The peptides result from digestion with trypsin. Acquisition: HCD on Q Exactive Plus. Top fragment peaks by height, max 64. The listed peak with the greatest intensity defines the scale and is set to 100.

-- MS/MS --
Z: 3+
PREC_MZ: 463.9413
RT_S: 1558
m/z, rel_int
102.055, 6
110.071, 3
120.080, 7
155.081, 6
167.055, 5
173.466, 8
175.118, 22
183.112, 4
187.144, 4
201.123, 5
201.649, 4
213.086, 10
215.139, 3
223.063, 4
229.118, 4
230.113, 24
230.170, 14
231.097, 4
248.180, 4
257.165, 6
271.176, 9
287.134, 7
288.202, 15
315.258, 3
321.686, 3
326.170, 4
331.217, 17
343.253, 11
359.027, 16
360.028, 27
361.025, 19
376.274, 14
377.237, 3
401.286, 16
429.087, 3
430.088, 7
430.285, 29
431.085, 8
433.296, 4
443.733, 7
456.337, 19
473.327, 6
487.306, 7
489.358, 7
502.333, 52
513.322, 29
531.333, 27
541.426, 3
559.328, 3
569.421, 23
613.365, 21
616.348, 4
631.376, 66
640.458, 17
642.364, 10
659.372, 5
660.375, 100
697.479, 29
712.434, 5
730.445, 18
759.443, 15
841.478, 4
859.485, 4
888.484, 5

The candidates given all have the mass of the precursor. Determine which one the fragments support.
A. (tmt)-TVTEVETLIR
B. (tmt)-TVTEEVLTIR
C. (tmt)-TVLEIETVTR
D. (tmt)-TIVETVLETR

A, (tmt)-TVTEVETLIR.

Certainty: confident, 99%
Annotation:
ion	m/z
y1	175.12
y2	288.20
y3	401.29
y4	502.33
y5	631.38
y6	730.45
y7	859.49
b1	331.22
b2	430.29
b3	531.33
b4	660.38
b5	759.44
b6	888.48
y2-NH3	271.18
y5-H2O	613.37
y6-H2O	712.43
y7-H2O	841.48
b3-H2O	513.32
b4-H2O	642.36
internal VT-H2O	183.11
internal TL-CO	187.14
internal VT	201.12
internal TE-H2O	213.09
internal TL	215.14
internal EV	229.12
internal TE	231.10
imm E	102.06
intact tag	230.17